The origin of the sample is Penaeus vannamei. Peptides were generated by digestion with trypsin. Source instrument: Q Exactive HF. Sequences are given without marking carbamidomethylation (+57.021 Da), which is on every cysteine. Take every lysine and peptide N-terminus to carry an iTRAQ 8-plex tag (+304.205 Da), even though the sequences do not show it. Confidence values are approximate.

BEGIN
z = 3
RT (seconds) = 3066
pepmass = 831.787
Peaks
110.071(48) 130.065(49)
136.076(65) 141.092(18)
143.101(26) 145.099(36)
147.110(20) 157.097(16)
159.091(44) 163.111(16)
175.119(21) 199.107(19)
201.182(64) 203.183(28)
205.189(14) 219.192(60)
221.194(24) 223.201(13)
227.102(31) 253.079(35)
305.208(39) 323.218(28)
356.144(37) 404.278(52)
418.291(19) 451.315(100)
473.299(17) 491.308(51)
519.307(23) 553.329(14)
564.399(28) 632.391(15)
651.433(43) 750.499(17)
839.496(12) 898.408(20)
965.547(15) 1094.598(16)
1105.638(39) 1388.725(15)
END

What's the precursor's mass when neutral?
Result 2492.339 Da; calc: (m/z − 1.00728) × 3.

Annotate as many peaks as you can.
immonium W	159.091
int(EPE)	356.144
b1+	404.278
y1+	451.315
b2-H2O+	473.299
b2+	491.308
y7++	553.329
y2+	564.399
y3+	651.433
y4+	750.499
b6+	839.496
b8-H2O+	1094.598
y7+	1105.638
b10+	1388.725

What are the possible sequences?
VSPPPGWSFEPEEVSLK
Probability correct: 0.99

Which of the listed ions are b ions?
b1, b2, b6 and b10.

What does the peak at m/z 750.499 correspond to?
The peak at m/z 750.499 is the ion y4+, which here means the last 4 residues (VSLK), charge 1+.

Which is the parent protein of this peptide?
Putative nodal modulator 1 (C7M84_018003, A0A423SIM0), residues 82 to 98.

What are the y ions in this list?
y1, y2, y3, y4 and y7.